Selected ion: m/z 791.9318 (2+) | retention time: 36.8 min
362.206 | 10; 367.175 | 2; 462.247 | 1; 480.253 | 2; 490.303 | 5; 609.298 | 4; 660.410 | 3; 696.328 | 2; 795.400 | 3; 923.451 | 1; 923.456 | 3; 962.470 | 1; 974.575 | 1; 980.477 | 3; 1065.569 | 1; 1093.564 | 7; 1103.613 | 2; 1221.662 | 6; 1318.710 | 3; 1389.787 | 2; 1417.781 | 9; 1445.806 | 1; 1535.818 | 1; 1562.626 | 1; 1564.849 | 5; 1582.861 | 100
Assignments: 362.206 y3 | 367.175 b4 | 462.247 b5-18 | 480.253 b5 | 490.303 y4 | 609.298 b6 | 660.410 y6 | 696.328 b7 | 795.400 b8 | 923.456 b9 | 962.470 b10-18 | 974.575 y9 | 980.477 b10 | 1065.569 a11 | 1093.564 b11 | 1103.613 y10 | 1221.662 b12 | 1318.710 b13 | 1389.787 a14 | 1417.781 b14 | 1445.806 y14 | 1582.861 p
Candidate: HGATIESVQGLKPVF (high, 99%)
Modifications: none
Chemical formula: C72H115N19O21
Theoretical neutral mass: 1581.8515 Da
Intensity explained: 96%
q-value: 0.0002
Species: Caulobacter vibrioides

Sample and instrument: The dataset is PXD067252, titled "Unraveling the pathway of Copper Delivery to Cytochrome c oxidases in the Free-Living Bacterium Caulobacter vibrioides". The sample was sourced from Caulobacter vibrioides NA1000. The sample: strain: NA1000; material: whole cells. Proteolysis: trypsin. Acquired on timsTOF Pro.